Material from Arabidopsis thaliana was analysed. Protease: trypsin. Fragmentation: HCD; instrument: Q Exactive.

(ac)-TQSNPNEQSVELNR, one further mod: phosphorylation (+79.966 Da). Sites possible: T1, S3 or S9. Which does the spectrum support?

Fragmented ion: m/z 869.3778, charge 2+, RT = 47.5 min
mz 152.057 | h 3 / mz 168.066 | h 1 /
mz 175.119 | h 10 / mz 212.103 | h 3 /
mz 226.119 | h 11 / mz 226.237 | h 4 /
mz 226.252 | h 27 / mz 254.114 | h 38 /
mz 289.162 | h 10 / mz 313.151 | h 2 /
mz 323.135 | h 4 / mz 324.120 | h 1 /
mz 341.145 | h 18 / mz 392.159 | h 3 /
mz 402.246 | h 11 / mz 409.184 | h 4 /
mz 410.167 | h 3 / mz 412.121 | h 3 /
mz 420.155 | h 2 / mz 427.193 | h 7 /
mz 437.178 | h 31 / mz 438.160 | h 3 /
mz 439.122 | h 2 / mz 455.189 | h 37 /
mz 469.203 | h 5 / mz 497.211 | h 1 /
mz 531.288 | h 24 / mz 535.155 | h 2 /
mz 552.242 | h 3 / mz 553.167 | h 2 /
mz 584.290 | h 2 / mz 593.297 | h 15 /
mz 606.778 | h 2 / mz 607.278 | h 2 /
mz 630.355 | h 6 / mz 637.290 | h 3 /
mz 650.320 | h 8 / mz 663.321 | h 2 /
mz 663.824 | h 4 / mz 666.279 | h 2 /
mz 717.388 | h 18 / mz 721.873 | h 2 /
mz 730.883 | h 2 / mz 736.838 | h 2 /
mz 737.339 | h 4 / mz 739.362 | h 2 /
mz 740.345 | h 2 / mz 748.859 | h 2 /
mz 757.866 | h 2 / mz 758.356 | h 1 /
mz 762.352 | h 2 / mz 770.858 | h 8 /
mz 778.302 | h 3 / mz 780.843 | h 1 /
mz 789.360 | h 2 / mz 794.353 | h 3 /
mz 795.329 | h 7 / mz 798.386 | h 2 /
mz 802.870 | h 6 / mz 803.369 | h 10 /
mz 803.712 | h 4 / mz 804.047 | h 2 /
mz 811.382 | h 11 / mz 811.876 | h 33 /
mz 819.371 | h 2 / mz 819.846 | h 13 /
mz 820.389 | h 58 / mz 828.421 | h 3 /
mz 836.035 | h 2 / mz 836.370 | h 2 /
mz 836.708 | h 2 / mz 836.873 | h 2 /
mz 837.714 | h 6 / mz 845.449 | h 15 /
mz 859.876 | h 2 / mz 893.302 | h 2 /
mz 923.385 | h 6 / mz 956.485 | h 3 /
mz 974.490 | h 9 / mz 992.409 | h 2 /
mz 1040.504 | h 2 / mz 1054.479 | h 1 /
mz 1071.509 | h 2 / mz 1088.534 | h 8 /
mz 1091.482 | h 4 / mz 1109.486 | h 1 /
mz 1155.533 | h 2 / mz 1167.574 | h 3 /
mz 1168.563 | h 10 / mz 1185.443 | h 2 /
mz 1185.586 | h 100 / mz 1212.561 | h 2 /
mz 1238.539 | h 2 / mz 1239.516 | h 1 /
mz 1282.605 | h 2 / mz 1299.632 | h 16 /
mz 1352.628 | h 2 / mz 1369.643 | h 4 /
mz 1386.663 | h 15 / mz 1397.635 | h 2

Modification site T1, peptide (ac)-T(ph)QSNPNEQSVELNR. Placement on T1 fits y13++ at 757.866 and y12 at 1386.663; placement on S3 does not. Evidence: y6 at 717.388, y10 at 1185.586 and y11 at 1299.632. Fits T1. Does not fit S9.

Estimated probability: 98%
Annotated peaks:
1185.586 → y10
820.389 → p-H3PO4++
254.114 → b2-H3PO4
455.189 → b4-H3PO4
531.288 → y4
341.145 → b3-H3PO4
717.388 → y6
1299.632 → y11
1386.663 → y12
845.449 → y7
593.297 → y10++
402.246 → y3
289.162 → y2
1168.563 → y10-NH3
175.119 → y1
974.490 → y8
650.320 → y11++
1088.534 → y9
795.329 → b7-H3PO4
427.193 → internal-QSNP
923.385 → b8-H3PO4
630.355 → y5
469.203 → internal-PNEQ
1369.643 → y12-NH3
212.103 → internal-NP
828.421 → y7-NH3
956.485 → y8-H2O
1167.574 → y10-H2O
552.242 → b5-H3PO4
584.290 → y10-H2O++
535.155 → b4-H2O
1282.605 → y11-NH3
893.302 → b7
757.866 → y13++
439.122 → b3
1071.509 → y9-NH3
666.279 → b6-H3PO4
748.859 → y13-H2O++
553.167 → b4
1238.539 → b11-H3PO4
1109.486 → b10-H3PO4